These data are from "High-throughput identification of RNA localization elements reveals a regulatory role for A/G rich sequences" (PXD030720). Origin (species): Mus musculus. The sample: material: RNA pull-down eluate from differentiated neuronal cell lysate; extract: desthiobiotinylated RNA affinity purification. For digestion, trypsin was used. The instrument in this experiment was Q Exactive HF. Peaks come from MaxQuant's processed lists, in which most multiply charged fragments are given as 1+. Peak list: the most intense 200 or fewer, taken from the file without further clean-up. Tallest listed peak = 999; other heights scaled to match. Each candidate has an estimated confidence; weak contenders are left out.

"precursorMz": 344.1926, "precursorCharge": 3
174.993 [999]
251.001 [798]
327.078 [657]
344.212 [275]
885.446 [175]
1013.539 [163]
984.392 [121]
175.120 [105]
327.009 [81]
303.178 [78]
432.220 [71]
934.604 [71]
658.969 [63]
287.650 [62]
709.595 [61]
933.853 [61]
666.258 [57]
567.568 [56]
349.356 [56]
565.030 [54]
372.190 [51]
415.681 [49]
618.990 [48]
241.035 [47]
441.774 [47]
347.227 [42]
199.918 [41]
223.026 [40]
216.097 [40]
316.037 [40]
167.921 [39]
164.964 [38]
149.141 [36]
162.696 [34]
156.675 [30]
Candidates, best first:
1. KQDKVEQR	90%
Mods: none
Chemical formula: C42H75N15O15
Error: -0.7 ppm
Share of listed intensity explained: 10%
Backbone bonds with an ion: 4 of 7
Protein: T-complex protein 1 subunit eta (Cct7, P80313)
Protein positions: 145-152
Stretches of unproven order: K1-D3, K4-V5
Peak identities:
| m/z | ion |
|---|---|
| 885.446 | y_7-NH3 |
| 175.120 | y_1 |
| 303.178 | y_2 |
| 432.220 | y_3 |
| 372.190 | b_3 |